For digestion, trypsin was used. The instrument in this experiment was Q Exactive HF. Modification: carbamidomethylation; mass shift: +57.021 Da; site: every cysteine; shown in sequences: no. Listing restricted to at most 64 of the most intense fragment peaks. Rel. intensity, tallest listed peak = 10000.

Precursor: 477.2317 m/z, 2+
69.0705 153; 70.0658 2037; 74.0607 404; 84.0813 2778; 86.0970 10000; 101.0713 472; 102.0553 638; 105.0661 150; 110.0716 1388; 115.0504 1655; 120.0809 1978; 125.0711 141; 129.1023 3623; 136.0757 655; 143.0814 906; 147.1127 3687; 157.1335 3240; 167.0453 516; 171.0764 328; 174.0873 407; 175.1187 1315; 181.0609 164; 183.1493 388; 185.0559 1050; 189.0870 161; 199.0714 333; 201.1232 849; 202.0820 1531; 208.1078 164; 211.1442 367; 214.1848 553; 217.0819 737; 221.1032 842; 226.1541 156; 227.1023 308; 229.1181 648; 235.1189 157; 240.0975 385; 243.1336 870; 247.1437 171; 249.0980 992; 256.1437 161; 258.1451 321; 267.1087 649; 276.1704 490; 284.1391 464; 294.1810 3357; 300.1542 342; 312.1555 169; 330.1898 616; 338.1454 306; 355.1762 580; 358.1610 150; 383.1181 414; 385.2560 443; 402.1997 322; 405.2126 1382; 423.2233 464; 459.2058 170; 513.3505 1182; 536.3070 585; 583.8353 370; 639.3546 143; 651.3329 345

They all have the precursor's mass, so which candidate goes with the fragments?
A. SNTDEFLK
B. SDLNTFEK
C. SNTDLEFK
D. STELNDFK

Option C: SNTDLEFK. How many b and y ions match? 4 for A, 2 for B, 6 for C and 3 for D.

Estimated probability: 99%
Annotated peaks: 147.11: y1, 294.18: y2, 423.22: y3, 536.31: y4, 651.33: y5, 202.08: b2, 129.10: y1-H2O, 276.17: y2-H2O, 405.21: y3-H2O, 185.06: b2-NH3, 174.09: a2, 189.09: int. TD-CO, 199.07: int. TD-H2O, 201.12: int. DL-CO, 217.08: int. TD, 229.12: int. DL, 243.13: int. LE, 358.16: int. DLE, 459.21: int. TDLE, 74.06: T immonium, 84.08: K-NH3 immonium, 86.10: L/I immonium, 102.06: E immonium, 120.08: F immonium